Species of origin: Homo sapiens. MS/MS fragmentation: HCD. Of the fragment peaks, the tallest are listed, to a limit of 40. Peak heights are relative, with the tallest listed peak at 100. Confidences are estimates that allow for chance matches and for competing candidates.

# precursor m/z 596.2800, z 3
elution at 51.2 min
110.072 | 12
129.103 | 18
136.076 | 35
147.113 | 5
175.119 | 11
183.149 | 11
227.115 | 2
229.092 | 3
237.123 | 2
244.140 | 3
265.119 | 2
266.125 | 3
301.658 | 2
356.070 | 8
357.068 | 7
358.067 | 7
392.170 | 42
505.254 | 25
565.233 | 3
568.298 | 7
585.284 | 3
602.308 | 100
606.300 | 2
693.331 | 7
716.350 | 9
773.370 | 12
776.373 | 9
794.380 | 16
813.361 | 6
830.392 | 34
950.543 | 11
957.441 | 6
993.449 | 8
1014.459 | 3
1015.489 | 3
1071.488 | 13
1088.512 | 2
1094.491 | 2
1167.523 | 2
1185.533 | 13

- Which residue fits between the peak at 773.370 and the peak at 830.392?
  Subtraction gives 57.022, which matches the residue mass of glycine (G) (57.021).

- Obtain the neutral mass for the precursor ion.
  Multiplying (m/z − 1.00728) by 3 gives a neutral mass of 1785.818 Da.

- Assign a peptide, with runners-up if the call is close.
  KPGEHGSTYGGNPLGC(cam)R
Match confidence: near certain

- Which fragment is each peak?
  y1: 175.119
y3: 392.170
y4: 505.254
y5: 602.308
y5^2: 301.658
y6: 716.350
y7: 773.370
y8: 830.392
y9: 993.449
b6: 606.300
b7: 693.331
b8: 794.380
b9: 957.441
b10: 1014.459
b11: 1071.488
b12: 1185.533
y5-NH3: 585.284
y8-NH3: 813.361
b8-H2O: 776.373
b12-H2O: 1167.523
int GGN: 229.092
int TY-CO: 237.123
int TY: 265.119
int PGEHGS: 565.233
immonium H: 110.072
immonium Y: 136.076

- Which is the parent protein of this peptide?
  Ornithine aminotransferase, mitochondrial (OAT, P04181), residues 315 to 331.

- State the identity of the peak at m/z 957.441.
  m/z 957.441 corresponds to b9, i.e. the first 9 residues (KPGEHGSTY), charge 1+.

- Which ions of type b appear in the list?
  b6, b7, b8, b9, b10, b11 and b12.